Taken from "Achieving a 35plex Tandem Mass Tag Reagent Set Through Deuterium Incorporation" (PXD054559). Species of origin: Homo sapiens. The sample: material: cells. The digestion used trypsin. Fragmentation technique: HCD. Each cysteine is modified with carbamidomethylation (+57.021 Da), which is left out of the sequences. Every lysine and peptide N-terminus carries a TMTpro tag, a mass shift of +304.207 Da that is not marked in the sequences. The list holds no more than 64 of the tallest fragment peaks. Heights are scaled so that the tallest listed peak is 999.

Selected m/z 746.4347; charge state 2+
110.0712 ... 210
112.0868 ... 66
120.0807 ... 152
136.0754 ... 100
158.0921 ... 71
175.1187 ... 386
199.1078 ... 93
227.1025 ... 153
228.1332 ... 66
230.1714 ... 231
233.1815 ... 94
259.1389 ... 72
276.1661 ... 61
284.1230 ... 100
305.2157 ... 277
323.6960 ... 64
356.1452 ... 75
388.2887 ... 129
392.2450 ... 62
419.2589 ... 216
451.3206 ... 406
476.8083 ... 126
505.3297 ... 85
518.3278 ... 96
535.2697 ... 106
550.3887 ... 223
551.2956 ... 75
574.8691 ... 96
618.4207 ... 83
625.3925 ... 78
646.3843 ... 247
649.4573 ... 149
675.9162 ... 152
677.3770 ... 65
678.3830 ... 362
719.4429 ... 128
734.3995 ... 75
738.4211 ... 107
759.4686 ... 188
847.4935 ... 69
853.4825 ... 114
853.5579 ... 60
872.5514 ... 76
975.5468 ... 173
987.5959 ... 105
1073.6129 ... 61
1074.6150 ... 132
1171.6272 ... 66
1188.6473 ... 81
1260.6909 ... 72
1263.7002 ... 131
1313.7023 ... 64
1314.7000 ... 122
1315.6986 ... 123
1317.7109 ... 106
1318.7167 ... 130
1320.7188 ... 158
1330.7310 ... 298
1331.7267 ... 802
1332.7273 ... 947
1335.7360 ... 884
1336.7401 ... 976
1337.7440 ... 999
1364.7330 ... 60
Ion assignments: 112.09 (imm(R-NH3)), 158.09 (y1-NH3), 175.12 (y1), 259.14 (y2-NH3), 276.17 (y2), 305.22 (whole tag), 419.26 (b1), 518.33 (b2), 646.38 (b3), 759.47 (b4), 872.55 (b5), 1073.61 (y9)
Assignment: NVQILNMVTR
ID confidence: fairly confident
Molecular formula: C58[13C]7H115N17[15N]2O18S | Calculated monoisotopic mass: 1490.8564 Da | Precursor error: -1.0 ppm | Share of listed intensity explained: 15% | Bonds covered: 7 of 9 | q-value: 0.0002 | Precursor neutral mass: 1490.855 Da